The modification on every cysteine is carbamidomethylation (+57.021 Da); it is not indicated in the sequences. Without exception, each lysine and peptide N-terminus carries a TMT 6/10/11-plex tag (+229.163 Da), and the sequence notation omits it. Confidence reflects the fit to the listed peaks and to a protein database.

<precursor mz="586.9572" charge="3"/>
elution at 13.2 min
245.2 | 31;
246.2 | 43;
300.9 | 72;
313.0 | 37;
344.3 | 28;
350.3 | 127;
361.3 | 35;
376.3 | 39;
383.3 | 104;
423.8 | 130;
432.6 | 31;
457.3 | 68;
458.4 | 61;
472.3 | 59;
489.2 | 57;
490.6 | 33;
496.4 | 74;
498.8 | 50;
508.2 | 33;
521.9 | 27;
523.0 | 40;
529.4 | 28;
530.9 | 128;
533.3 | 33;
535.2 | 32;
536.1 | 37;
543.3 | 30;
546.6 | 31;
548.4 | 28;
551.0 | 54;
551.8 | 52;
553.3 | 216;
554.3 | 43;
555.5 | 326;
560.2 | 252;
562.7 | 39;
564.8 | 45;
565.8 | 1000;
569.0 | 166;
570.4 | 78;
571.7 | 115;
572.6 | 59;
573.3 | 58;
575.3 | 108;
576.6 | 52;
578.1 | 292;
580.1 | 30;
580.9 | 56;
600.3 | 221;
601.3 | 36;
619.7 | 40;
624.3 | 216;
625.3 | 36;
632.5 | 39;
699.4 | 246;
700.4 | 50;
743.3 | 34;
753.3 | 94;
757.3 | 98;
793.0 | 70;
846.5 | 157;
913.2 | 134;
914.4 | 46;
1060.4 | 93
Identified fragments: [(246.2, "y2 +AR"), (383.3, "y3 +H"), (553.3, "y5 +GL"), (624.3, "y6 +A"), (753.3, "y7 +E"), (913.2, "y8 +C"), (457.3, "y8++"), (1060.4, "y9 +M(ox)"), (530.9, "y9++"), (344.3, "b1 +N"), (472.3, "b2 +Q"), (600.3, "b3 +Q"), (699.4, "b4 +V"), (350.3, "b4++"), (846.5, "b5 +M(ox)"), (757.3, "b11++"), (793.0, "b12++ +A"), (571.7, "y10-NH3++ or y10-H2O++"), (554.3, "y5 13C"), (601.3, "b3 13C"), (625.3, "y6 13C"), (700.4, "b4 13C"), (914.4, "y8 13C")]
Suggested sequence: NQQVM(ox)CEAGLHAR, 99%
Monoisotopic mass: 1757.8504 Da
Bonds covered: 11 of 12
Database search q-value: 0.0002
Protein match: WD repeat and FYVE domain-containing protein 3 (WDFY3, Q8IZQ1)
Stretches of unproven order: G9-L10

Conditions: Sample species: Homo sapiens. Cells and islets lysed, FASP digestion, TMT 11-plex labelling, offline basic pH reversed-phase fractionation into 12 fractions; nanoLC (Accucore C18, 2.5 h gradient) on Orbitrap Fusion with multi-notch SPS-MS3 quantification. Sample details: run type: fraction series; material: hiPSC-derived pancreatic endocrine cells and adult pancreatic islets (mixed in TMT pool); extract: basic pH reversed-phase peptide fraction. Digestion: trypsin. Fragmentation: CID; instrument: Orbitrap Fusion. Fragment masses are of low resolution, good to about 0.5 m/z.